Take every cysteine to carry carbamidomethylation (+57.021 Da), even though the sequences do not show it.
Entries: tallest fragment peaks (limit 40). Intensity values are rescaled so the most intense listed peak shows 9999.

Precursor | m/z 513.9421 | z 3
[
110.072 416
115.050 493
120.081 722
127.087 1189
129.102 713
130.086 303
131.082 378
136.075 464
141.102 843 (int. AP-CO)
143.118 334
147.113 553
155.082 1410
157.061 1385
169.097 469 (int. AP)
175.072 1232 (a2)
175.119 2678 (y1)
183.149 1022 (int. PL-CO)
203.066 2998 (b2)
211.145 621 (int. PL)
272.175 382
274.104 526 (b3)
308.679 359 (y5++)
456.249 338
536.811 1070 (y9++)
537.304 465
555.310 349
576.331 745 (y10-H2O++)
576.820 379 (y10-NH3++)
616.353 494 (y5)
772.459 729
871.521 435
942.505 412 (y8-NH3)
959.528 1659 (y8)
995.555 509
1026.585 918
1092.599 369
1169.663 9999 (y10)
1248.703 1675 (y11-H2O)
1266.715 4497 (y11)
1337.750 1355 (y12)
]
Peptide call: SDAPPLTLEGIRDR [99%]
Modifications: none
Monoisotopic mass: 1538.8053 Da
Matched intensity: 72%
Backbone bonds with an ion: 7 of 13
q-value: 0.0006
Organism: Rattus norvegicus
Neutral mass: 1538.804 Da
Specificity: one end was not made by the enzyme
Order taken from the database: S1-D2, T7-E9, G10-D13

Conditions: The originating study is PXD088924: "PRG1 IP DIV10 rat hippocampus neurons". The sample under study is from Rattus norvegicus. Enzyme: trypsin. Measurements were performed with Q Exactive HF-X as the instrument. Charge deconvolution was applied to those fragments whose charge was readable.